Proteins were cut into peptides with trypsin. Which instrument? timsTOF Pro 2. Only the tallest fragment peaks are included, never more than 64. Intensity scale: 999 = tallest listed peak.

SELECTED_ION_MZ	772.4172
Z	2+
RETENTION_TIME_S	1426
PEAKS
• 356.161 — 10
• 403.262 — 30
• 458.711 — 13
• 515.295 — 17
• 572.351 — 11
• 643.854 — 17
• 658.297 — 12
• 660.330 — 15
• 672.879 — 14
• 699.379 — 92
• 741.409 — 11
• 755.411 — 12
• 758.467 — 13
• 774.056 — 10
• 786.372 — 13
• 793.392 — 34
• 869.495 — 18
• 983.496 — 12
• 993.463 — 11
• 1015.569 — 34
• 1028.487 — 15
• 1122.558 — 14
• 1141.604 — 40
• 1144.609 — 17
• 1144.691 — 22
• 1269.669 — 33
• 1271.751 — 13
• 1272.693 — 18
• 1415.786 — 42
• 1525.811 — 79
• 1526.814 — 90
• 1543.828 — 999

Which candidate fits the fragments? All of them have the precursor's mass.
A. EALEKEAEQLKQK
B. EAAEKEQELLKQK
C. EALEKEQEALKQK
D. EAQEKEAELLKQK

Option B.

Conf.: secure
Labelled peaks:
m/z 403.262: y3
m/z 572.351: y9^2
m/z 658.297: b6
m/z 699.379: b12^2
m/z 758.467: y6
m/z 786.372: b7
m/z 869.495: y7-NH3
m/z 1015.569: y8
m/z 1028.487: b9
m/z 1269.669: b11
m/z 1272.693: y10
m/z 1543.828: precursor